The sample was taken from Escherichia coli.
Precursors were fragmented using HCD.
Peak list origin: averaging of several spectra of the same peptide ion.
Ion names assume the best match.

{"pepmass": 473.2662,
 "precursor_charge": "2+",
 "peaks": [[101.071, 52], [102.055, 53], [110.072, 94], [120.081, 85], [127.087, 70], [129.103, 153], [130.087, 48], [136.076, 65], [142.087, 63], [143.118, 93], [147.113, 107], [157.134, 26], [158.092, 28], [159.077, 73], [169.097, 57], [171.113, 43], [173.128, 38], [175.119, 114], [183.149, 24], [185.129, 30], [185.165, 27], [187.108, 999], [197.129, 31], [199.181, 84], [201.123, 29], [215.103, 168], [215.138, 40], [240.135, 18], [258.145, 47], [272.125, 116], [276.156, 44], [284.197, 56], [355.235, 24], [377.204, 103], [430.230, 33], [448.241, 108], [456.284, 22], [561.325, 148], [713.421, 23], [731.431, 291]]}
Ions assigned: 102.055 Imm-E | 129.103 y1-H2O | 130.087 y1-NH3 | 143.118 internal GI-CO | 147.113 y1 | 157.134 internal IA-CO | 171.113 internal GI | 185.129 internal IA | 187.108 a2 | 215.103 b2 | 258.145 y2-H2O | 272.125 b3 | 276.156 y2 | 284.197 internal GII | 355.235 internal GIIA | 377.204 y3 | 430.230 y4-H2O | 448.241 y4 | 561.325 y5 | 713.421 y7-H2O | 731.431 y7
Putative peptide: DVGIIATEK
Posterior probability: 0.99
Formula: C41H72N10O15 | Calculated mass: 944.5179 Da | Share of listed intensity explained: 73% | Bonds covered: 7 of 8 | From protein: Nitrite reductase (NADH) large subunit (nirB, P08201) | Taxon: Escherichia coli